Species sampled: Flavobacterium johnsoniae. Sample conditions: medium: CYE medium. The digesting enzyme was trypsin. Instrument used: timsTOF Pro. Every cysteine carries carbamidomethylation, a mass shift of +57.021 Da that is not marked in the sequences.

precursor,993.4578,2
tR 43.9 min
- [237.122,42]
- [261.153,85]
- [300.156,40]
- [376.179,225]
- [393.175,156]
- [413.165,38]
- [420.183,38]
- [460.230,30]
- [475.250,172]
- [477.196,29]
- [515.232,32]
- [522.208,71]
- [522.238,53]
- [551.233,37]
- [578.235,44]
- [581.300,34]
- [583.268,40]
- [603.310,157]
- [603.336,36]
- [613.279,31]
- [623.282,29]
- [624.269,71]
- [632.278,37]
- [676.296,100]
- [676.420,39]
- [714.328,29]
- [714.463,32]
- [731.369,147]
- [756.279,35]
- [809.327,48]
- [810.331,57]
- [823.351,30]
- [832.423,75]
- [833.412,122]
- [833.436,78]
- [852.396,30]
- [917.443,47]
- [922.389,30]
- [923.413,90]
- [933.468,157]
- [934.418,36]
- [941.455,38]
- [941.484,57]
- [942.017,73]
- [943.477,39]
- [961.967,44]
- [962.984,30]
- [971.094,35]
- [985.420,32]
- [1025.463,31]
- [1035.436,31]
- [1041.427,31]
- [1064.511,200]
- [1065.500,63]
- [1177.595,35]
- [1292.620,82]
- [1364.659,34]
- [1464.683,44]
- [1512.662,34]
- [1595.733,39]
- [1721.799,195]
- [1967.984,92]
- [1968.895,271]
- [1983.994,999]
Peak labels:
| m/z | ion |
|---|---|
| 237.122 | a2 |
| 261.153 | y2 |
| 300.156 | internal-ADL |
| 376.179 | y3 |
| 393.175 | b3 |
| 475.250 | y4 |
| 603.310 | y5 |
| 676.296 | b6-H2O |
| 714.328 | y6-NH3 |
| 731.369 | y6 |
| 809.327 | b7 |
| 832.423 | y7 |
| 852.396 | y15-H2O^2 |
| 933.468 | y8 |
| 934.418 | y16-NH3^2 |
| 1035.436 | b9-H2O |
| 1064.511 | y9 |
| 1177.595 | y10 |
| 1292.620 | y11 |
| 1464.683 | y13 |
| 1721.799 | y15 |
Putative peptide: TYQETADLMTTQQVDNK, almost certain, 99%
Theoretical neutral mass: 1984.9048 Da; Matched intensity: 40%; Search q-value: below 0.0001; Precursor neutral mass: 1984.901 Da; Order not shown by the fragments: T1-Y2, T5-A6, N16-K17